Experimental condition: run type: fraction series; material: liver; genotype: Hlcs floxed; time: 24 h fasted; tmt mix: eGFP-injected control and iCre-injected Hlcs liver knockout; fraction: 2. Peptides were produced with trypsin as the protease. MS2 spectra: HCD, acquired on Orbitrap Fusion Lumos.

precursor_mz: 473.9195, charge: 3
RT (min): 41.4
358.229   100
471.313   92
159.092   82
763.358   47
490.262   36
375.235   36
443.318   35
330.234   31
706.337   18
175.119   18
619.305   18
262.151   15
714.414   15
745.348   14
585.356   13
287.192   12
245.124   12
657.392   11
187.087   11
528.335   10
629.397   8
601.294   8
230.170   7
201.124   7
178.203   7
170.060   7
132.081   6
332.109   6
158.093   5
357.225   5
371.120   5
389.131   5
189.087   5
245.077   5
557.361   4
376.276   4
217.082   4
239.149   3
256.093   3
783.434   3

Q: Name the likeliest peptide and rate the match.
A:
  [TMT6plex]-GALWGSEDISR (very high, 99%)

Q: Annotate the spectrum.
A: 175.119 y1, 262.151 y2, 375.235 y3, 490.262 y4, 619.305 y5, 706.337 y6, 763.358 y7, 287.192 b1, 358.229 b2, 471.313 b3, 657.392 b4, 714.414 b5, 158.093 y1-NH3, 245.124 y2-NH3, 357.225 y3-H2O, 601.294 y5-H2O, 745.348 y7-H2O, 783.434 b6-H2O, 330.234 a2, 443.318 a3, 629.397 a4, 189.087 internal SE-CO, 201.124 internal IS, 217.082 internal SE, 245.077 internal ED, 332.109 internal SED, 389.131 internal GSED, 159.092 imm(W), 230.170 intact tag

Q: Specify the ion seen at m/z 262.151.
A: That peak, m/z 262.151, is y2: the last 2 residues (SR), charge 1+.

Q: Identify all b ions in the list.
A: b1, b2, b3, b4 and b5.